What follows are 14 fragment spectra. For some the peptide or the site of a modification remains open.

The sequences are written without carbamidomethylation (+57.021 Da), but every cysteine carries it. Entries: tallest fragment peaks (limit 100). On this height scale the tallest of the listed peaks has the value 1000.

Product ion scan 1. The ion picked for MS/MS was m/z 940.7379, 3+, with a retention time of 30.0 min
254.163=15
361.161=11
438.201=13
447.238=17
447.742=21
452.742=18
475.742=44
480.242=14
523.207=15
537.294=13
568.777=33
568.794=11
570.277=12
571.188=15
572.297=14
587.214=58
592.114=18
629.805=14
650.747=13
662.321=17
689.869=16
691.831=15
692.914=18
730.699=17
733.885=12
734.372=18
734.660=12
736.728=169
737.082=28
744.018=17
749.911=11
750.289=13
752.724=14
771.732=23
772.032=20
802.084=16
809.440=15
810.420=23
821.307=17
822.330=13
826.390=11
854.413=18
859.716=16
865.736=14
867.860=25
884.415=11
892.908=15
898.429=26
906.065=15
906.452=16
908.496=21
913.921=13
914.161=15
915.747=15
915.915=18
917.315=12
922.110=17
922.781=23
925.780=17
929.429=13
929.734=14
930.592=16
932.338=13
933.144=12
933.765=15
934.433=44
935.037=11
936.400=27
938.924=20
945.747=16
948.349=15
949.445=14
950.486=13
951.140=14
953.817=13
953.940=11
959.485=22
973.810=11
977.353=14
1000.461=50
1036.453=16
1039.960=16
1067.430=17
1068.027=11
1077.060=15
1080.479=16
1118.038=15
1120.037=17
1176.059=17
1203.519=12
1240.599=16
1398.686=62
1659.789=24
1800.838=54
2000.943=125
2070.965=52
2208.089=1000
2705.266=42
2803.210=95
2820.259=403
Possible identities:
* DNNQDYAGAASGGGGYWQDKANYGQGR: 60%
Fragment assignments: 447.238 y(8)++; 568.777 y(10)++; 587.214 b(5)+; 750.289 b(6)+; 821.307 b(7)+; 932.338 b(9)-NH3+; 1000.461 y(20)++; 1800.838 y(17)+; 2070.965 y(21)+

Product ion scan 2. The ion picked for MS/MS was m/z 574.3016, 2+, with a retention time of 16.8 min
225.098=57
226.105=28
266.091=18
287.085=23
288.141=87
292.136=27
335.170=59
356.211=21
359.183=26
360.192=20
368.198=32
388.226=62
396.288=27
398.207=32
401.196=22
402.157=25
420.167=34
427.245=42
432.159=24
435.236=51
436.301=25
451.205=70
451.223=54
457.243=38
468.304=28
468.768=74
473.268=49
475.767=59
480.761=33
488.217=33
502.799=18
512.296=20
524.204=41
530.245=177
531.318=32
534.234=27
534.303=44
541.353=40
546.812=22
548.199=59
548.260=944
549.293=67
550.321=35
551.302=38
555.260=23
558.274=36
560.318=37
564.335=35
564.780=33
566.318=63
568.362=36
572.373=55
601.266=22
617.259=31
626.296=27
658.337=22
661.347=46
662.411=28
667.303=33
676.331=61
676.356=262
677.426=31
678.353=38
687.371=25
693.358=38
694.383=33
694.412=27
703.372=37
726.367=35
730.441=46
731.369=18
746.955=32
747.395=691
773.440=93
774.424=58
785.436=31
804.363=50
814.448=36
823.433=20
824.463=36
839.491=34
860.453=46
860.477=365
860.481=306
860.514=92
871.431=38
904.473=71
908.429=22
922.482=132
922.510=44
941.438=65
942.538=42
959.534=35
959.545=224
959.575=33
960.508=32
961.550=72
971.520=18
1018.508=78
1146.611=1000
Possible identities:
* GMVIAKPGSCK: 99%
Fragment assignments: 288.141 b(3)+; 451.205 y(4)+; 530.245 y(5)-H2O+; 548.260 y(5)+; 658.337 y(6)-H2O+; 676.356 y(6)+; 747.395 y(7)+; 860.477 y(8)+; 959.545 y(9)+

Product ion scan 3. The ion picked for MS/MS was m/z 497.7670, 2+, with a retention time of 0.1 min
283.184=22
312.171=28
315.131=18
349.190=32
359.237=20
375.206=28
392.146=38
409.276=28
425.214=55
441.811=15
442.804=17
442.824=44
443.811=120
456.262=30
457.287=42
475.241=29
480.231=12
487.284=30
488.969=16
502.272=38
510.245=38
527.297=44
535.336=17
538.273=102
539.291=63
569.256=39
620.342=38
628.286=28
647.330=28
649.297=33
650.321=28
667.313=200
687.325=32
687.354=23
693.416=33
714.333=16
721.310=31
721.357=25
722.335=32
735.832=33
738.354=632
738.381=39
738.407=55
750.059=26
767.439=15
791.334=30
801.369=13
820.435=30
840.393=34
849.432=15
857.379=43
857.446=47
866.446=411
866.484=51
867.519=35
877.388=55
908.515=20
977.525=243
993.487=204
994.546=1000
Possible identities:
* KKAEYAER: 99%
Fragment assignments: 375.206 y(3)+; 425.214 y(7)-NH3++; 457.287 b(4)+; 538.273 y(4)+; 620.342 b(5)+; 649.297 y(5)-H2O+; 667.313 y(5)+; 721.310 y(6)-NH3+; 738.354 y(6)+; 820.435 b(7)+; 849.432 y(7)-NH3+; 866.446 y(7)+; 994.546 precursor+

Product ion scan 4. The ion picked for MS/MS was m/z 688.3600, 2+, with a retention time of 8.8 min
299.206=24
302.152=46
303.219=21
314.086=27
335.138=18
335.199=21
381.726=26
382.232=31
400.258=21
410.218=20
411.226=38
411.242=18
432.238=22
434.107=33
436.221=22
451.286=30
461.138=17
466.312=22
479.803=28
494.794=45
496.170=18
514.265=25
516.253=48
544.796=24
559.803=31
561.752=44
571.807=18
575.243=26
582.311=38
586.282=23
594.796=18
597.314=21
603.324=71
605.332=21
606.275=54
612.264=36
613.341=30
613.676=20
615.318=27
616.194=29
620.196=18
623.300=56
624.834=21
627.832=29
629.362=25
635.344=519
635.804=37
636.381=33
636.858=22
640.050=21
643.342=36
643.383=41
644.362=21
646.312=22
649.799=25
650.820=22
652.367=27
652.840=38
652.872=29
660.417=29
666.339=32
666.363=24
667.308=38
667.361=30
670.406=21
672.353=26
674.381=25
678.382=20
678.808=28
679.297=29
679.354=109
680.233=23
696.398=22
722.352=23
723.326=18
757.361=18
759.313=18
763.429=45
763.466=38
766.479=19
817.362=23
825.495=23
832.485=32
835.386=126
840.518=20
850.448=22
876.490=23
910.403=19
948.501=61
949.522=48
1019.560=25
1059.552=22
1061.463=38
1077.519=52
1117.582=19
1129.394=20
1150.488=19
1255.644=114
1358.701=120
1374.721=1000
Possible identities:
* AVKELQDECRK: 80%
Fragment assignments: 299.206 b(3)+; 303.219 y(2)+; 335.199 b(6)++; 411.226 b(4)-NH3+; 594.796 y(9)-NH3++; 615.318 b(10)++; 652.367 b(6)-NH3+; 652.840 y(10)++; 679.354 precursor-H2O++; 817.362 y(6)-H2O+; 835.386 y(6)+; 1077.519 y(8)+

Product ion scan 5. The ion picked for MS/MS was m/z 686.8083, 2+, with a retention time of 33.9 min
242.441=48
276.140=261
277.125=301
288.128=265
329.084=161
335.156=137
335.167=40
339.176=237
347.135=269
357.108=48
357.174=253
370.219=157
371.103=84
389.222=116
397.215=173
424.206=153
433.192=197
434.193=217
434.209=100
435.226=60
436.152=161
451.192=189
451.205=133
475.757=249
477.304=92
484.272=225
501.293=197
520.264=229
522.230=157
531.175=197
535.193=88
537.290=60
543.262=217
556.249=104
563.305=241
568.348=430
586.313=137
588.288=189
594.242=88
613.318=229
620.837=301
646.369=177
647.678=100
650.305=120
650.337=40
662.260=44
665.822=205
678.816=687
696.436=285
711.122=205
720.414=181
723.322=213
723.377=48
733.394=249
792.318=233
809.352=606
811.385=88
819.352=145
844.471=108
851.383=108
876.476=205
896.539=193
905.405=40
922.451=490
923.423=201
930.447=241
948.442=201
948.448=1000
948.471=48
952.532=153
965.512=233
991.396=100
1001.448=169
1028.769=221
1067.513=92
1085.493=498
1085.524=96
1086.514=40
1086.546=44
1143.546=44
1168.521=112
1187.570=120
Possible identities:
* WTYLSCQVCR: 90%
Fragment assignments: 335.156 y(2)+; 433.192 b(3)-H2O+; 451.192 b(3)+; 792.318 y(6)-NH3+; 809.352 y(6)+; 905.405 y(7)-NH3+; 1085.493 y(8)+; 1168.521 y(9)-H2O+

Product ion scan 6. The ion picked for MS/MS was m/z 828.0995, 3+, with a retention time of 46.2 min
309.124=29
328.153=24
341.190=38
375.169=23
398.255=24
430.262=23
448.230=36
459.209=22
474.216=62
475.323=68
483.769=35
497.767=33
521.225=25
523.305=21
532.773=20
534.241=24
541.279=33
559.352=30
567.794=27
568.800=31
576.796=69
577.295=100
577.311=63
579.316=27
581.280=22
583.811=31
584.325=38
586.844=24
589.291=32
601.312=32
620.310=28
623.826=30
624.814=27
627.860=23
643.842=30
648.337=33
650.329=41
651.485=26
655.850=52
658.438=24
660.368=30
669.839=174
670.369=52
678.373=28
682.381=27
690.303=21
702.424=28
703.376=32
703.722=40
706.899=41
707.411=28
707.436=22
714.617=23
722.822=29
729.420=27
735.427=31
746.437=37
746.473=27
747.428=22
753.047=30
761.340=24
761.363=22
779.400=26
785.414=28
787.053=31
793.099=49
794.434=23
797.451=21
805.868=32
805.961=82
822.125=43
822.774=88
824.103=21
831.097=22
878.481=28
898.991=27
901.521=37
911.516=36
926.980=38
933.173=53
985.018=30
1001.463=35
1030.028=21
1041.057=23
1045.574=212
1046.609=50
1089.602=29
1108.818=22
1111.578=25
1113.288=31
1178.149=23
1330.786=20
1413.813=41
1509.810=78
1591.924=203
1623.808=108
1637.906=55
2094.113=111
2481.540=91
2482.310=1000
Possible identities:
* LFDERPHVSAWVADITSRPSAK: 90%
Fragment assignments: 430.262 y(8)++; 448.230 b(7)++; 497.767 b(8)++; 532.773 b(9)-NH3++; 541.279 b(9)++; 567.794 b(10)-H2O++; 576.796 b(10)++; 669.839 b(11)++; 794.434 y(15)++; 1045.574 y(10)+; 1111.578 y(20)++; 1623.808 b(14)+; 2482.310 precursor+

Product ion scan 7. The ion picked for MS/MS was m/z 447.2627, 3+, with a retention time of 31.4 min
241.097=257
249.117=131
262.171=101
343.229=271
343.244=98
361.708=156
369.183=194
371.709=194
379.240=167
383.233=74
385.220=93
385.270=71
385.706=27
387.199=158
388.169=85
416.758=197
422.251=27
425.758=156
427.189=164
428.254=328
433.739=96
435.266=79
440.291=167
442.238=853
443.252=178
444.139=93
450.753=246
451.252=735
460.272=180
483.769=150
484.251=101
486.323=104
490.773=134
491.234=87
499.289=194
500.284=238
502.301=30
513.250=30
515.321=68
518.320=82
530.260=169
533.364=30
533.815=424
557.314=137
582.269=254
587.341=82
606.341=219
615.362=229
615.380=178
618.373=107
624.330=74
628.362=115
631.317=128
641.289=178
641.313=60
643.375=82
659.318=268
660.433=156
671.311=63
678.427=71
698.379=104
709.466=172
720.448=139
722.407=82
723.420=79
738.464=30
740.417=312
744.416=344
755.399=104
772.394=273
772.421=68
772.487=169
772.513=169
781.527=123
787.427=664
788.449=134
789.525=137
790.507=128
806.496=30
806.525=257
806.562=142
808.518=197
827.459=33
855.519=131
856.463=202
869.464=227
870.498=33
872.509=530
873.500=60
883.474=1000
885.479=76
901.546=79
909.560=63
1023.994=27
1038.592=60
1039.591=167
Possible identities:
* KEEFPRLPPVK: 70%
Fragment assignments: 343.229 y(3)+; 369.183 b(3)-H2O+; 440.291 y(4)+; 442.238 b(7)-NH3++; 450.753 b(7)++; 490.773 b(8)-NH3++; 606.341 y(10)++; 631.317 b(5)+; 709.466 y(6)+; 806.525 y(7)+; 883.474 b(7)-NH3+

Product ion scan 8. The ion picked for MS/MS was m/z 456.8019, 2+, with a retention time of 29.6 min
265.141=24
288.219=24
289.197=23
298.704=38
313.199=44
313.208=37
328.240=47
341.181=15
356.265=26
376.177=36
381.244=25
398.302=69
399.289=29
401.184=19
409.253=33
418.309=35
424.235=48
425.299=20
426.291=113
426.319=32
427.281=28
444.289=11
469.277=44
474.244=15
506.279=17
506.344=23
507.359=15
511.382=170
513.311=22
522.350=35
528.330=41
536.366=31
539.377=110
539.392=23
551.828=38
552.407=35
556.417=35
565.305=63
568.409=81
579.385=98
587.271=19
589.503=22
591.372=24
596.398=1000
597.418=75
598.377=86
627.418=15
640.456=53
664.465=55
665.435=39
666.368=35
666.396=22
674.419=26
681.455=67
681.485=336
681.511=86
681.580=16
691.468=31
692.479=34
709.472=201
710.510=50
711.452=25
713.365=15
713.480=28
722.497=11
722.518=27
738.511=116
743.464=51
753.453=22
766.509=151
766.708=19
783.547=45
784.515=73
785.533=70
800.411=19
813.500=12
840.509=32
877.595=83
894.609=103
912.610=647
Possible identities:
* RVGLIGLGK: 95%
Fragment assignments: 298.704 b(6)++; 313.199 b(3)+; 426.291 b(4)+; 511.382 a(5)+; 522.350 b(5)-NH3+; 539.377 b(5)+; 596.398 b(6)+; 691.468 b(7)-H2O+; 738.511 a(8)+; 766.509 b(8)+; 912.610 precursor+

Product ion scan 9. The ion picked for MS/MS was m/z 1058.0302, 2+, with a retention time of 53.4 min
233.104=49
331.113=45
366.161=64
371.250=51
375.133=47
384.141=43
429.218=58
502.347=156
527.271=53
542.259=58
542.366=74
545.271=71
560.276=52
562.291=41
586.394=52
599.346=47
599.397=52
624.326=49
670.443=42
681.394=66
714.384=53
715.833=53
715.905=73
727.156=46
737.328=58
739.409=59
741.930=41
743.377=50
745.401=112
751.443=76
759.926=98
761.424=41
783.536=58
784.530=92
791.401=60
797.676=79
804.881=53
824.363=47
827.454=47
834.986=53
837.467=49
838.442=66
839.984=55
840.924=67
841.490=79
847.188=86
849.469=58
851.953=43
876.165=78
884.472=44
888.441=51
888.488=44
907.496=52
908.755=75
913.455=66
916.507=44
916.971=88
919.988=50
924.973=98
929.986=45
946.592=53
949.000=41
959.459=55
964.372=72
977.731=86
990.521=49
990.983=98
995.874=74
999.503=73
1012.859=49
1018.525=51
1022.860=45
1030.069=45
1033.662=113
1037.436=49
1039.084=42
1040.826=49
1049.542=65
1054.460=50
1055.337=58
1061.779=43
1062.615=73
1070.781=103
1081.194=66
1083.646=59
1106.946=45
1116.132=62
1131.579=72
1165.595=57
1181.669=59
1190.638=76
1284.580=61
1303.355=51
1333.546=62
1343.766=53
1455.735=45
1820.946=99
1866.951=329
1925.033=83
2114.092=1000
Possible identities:
* KFLLPALYDPTTSACSTMV: 90%
Fragment assignments: 371.250 b(3)-H2O+; 502.347 b(4)+; 599.397 b(5)+; 670.443 b(6)+; 715.905 b(13)-NH3++; 759.926 b(14)++; 783.536 b(7)+; 924.973 b(17)-H2O++; 946.592 b(8)+; 990.983 b(18)-NH3++; 999.503 b(18)++; 1049.542 precursor-NH3++; 1054.460 y(10)+; 1343.766 b(12)-NH3+; 1866.951 b(17)+

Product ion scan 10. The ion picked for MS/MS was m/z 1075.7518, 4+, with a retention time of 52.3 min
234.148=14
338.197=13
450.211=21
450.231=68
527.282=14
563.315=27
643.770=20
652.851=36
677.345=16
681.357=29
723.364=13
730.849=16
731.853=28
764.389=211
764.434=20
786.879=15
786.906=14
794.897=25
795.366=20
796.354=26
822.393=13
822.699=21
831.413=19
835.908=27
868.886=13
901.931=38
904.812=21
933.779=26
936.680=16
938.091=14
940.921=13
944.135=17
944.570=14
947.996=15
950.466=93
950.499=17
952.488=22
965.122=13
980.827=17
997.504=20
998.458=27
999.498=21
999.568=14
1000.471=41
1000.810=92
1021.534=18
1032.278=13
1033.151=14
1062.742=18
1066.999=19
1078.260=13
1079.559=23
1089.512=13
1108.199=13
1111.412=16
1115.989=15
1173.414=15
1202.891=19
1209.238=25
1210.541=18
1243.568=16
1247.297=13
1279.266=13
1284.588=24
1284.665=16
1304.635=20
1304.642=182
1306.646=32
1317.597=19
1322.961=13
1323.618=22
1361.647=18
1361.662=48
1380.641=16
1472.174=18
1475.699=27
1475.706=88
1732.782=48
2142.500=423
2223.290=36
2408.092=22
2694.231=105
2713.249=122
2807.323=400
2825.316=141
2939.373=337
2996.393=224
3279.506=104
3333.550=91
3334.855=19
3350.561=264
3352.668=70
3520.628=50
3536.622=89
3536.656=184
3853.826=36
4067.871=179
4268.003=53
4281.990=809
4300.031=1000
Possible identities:
* NKHMNADTDYSIAEAAFNKGETAMTINGPWAWSNIDTSK: 90%
Fragment assignments: 234.148 y(2)+; 450.211 y(4)+; 563.315 y(5)+; 677.345 y(6)+; 764.389 y(7)+; 794.897 y(14)++; 901.931 y(16)-H2O++; 950.466 y(8)+; 1284.588 y(23)++; 1304.635 y(11)+; 1361.647 y(12)+; 1475.699 y(13)+; 1732.782 b(16)+; 2694.231 b(25)-H2O+; 2807.323 b(26)-H2O+; 2825.316 b(26)+; 2939.373 b(27)+; 2996.393 b(28)+; 3279.506 b(30)+; 3333.550 b(31)-NH3+; 3350.561 b(31)+; 3536.622 b(32)+

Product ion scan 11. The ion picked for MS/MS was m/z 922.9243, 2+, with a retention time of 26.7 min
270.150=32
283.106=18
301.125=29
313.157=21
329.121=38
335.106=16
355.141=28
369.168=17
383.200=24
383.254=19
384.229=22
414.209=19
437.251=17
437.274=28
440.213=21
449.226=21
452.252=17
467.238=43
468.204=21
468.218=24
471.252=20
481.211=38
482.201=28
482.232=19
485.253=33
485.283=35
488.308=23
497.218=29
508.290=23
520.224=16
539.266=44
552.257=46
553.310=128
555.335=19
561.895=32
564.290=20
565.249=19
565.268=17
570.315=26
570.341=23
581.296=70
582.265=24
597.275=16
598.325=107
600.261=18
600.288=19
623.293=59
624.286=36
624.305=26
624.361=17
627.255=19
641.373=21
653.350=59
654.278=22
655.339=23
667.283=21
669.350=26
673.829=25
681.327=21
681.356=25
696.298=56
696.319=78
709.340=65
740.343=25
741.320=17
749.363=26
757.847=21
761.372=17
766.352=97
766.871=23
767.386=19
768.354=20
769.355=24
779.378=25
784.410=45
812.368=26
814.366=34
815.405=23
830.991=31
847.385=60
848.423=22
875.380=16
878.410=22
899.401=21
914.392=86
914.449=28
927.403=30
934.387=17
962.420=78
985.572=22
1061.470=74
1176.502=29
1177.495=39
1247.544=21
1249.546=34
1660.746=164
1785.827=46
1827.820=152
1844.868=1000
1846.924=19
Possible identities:
* ALENGLADVDSHAACSSK: 90%
Fragment assignments: 467.238 b(5)-H2O+; 468.204 b(5)-NH3+; 481.211 y(4)+; 552.257 y(5)+; 581.296 b(6)-NH3+; 598.325 b(6)+; 623.293 y(6)+; 624.286 y(12)++; 669.350 b(7)+; 673.829 b(14)-H2O++; 709.340 y(14)++; 757.847 y(15)-NH3++; 766.352 y(15)++; 847.385 y(8)+; 878.410 y(17)-H2O++; 962.420 y(9)+; 1061.470 y(10)+; 1176.502 y(11)+; 1177.495 y(11)+ M+1; 1247.544 y(12)+; 1660.746 y(16)+; 1844.868 precursor+

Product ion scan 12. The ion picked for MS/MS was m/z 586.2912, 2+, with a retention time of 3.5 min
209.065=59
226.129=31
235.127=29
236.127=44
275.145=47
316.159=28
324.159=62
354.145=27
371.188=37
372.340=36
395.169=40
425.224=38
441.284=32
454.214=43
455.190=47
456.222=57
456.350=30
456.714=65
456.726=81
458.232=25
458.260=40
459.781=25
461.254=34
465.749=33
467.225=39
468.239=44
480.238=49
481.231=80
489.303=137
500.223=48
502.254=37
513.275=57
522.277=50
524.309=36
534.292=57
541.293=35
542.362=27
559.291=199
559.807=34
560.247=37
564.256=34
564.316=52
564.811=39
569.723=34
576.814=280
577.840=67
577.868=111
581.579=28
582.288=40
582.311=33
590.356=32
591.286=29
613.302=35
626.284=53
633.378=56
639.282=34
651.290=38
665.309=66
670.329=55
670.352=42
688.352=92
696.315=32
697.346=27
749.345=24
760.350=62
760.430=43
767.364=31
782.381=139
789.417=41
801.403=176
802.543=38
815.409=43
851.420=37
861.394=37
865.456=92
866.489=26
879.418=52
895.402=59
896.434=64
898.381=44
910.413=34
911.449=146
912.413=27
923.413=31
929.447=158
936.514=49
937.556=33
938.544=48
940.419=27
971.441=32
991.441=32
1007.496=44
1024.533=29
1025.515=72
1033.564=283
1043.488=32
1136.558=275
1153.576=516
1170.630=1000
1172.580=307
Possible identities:
* ELQNQTHSSK: 90%
Fragment assignments: 371.188 b(3)+; 456.222 y(8)-H2O++; 456.714 y(8)-NH3++; 458.232 y(4)+; 467.225 b(4)-H2O+; 559.291 y(5)+; 613.302 b(5)+; 911.449 y(8)-H2O+; 912.413 y(8)-NH3+; 929.447 y(8)+; 1024.533 y(9)-H2O+; 1025.515 y(9)-NH3+

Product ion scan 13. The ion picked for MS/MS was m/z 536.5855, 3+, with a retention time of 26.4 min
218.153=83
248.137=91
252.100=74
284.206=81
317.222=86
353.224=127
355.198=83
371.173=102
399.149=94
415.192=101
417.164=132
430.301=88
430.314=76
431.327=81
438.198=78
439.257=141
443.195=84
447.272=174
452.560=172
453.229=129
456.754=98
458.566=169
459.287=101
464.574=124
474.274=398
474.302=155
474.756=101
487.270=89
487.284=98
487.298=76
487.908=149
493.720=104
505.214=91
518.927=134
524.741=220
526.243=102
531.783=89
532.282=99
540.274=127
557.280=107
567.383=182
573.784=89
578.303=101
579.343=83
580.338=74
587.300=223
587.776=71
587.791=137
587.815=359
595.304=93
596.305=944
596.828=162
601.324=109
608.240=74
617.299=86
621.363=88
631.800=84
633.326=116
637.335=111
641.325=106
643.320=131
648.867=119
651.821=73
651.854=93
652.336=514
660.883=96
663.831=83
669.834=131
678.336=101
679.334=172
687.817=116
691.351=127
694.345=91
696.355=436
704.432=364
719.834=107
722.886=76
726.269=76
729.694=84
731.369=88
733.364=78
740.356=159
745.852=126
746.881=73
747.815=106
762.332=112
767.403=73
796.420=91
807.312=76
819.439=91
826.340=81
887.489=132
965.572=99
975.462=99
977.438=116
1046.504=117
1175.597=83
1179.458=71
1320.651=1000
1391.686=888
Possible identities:
* ESAEEDGWHHLVAK: 99%
Fragment assignments: 218.153 y(2)+; 317.222 y(3)+; 399.149 b(4)-H2O+; 417.164 b(4)+; 430.301 y(4)+; 474.274 y(8)++; 487.284 int. HHLV; 531.783 y(9)++; 532.282 y(9)++ M+1; 587.300 y(10)-H2O++; 587.791 y(10)-NH3++; 596.305 y(10)++; 651.821 y(11)-H2O++; 696.355 y(12)++; 704.432 y(6)+; 1320.651 y(11)+; 1391.686 y(12)+

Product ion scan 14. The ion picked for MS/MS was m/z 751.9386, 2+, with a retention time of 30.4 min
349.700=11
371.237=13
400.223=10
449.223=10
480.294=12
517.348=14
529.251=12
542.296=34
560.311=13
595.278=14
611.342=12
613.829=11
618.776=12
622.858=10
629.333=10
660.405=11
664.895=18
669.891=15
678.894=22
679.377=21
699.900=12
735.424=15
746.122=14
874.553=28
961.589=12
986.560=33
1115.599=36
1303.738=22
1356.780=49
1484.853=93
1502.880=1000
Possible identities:
* KAVENSPFLEKLK: 90%
Fragment assignments: 517.348 y(4)+; 542.296 b(5)+; 613.829 b(11)-NH3++; 629.333 b(6)+; 669.891 b(12)-H2O++; 678.894 b(12)++; 679.377 y(12)-NH3++; 874.553 y(7)+; 961.589 y(8)+; 986.560 b(9)+; 1115.599 b(10)+; 1303.738 y(11)+; 1356.780 b(12)+; 1502.880 precursor+

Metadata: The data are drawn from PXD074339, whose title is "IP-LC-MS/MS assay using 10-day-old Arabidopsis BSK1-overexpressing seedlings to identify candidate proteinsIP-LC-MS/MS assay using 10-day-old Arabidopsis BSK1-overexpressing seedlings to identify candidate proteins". The biological material was derived from Arabidopsis thaliana. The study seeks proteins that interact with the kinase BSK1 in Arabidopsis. Sample details: material: seedlings; time: 10 days; extract: anti-GFP immunoprecipitation. Digestion of the proteins employed trypsin. The mass spectrometer used was timsTOF Pro, with CID as the fragmentation method.